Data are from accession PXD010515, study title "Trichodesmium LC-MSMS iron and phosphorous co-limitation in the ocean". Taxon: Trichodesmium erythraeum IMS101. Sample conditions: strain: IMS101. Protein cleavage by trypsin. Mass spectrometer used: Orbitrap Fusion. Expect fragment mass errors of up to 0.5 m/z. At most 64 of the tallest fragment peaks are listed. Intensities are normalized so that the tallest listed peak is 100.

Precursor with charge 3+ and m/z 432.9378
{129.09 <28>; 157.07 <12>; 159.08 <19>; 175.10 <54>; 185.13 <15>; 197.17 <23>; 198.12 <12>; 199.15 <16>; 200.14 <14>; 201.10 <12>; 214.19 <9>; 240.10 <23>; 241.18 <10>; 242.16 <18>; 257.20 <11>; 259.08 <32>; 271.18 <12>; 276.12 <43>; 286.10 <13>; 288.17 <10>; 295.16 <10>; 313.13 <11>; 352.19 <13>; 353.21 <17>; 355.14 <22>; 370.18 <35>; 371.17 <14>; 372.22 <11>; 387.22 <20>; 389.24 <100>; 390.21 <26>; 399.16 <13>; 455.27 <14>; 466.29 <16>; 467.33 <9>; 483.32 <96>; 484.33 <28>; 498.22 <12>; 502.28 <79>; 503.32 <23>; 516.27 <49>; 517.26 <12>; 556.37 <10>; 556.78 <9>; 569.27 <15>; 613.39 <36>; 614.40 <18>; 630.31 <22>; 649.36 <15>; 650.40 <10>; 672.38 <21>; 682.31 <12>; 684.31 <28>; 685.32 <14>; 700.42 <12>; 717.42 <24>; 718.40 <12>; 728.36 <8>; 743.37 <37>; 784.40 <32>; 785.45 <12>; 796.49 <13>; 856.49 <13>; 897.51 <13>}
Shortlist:
- KQILPSQIITR - 0.99
Mods: none
Share of listed intensity explained: 51%
Bonds covered: 9 of 10
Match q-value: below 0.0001
Protein: Dihydroxy-acid dehydratase (ilvD, Q11AD1)
Position in protein: 245-255
Taxon: Trichodesmium erythraeum
Measured neutral mass: 1295.792 Da
Order not fixed by the main ion series: K1-Q2
Peaks accounted for:
175.10,y1
276.12,y2
389.24,y3
502.28,y4
630.31,y5
717.42,y6
257.20,b2
129.09,b2^2
370.18,b3
483.32,b4
242.16,b4^2
157.07,y1-H2O
259.08,y2-NH3
700.42,y6-NH3
240.10,b2-NH3
352.19,b3-H2O
353.21,b3-NH3
466.29,b4-NH3
649.36,b6-H2O
390.21,y3+i
503.32,y4+i
718.40,y6+i